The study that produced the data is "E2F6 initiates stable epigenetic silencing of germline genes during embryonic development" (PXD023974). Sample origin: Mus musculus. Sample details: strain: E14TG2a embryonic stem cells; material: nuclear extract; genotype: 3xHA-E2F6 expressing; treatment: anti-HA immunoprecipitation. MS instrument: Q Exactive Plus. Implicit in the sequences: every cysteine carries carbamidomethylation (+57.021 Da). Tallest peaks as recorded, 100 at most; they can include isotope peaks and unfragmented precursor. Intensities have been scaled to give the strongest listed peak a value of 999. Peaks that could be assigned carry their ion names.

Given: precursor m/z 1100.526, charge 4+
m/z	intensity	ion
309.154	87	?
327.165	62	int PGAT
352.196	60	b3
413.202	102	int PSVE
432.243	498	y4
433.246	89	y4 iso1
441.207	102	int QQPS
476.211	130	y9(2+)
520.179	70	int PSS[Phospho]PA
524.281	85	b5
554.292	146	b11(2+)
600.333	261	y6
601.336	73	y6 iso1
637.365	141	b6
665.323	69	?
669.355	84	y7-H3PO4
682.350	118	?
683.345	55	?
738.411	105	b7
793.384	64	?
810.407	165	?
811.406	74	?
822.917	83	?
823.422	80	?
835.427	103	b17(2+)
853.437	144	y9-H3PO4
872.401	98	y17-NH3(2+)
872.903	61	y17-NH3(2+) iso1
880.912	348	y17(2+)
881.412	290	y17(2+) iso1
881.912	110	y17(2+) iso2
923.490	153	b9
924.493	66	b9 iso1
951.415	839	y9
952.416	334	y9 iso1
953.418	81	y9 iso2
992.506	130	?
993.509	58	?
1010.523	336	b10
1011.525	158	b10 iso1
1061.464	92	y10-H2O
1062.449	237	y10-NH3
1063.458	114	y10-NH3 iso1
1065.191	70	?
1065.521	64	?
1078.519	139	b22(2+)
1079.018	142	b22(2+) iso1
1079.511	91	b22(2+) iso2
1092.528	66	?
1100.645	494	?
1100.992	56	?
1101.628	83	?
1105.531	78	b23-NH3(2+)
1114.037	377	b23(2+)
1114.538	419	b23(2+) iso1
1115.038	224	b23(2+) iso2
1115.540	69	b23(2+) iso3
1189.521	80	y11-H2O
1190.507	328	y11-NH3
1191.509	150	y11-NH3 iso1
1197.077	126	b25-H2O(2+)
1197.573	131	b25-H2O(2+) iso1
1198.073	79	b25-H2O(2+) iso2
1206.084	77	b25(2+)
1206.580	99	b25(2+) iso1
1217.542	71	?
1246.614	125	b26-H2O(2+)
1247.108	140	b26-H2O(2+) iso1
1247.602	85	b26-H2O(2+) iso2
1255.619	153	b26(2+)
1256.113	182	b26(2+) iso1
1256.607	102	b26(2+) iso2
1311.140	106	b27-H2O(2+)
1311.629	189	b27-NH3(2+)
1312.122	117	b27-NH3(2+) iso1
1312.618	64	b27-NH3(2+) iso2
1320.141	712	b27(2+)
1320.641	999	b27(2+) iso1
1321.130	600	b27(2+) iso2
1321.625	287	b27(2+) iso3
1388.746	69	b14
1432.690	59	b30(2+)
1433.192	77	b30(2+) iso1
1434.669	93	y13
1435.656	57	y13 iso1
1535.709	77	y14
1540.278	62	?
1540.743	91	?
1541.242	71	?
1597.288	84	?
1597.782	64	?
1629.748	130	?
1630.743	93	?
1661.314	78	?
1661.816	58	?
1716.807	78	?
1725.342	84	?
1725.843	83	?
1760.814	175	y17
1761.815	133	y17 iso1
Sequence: IHTTALTGQSPPLASGHQGEGDAPSVEPGATNIQQPSS[Phospho]PAPSTK (confidence 95%)
Chemical formula: C183H293N54O70P
Cleavages seen: 19 of 43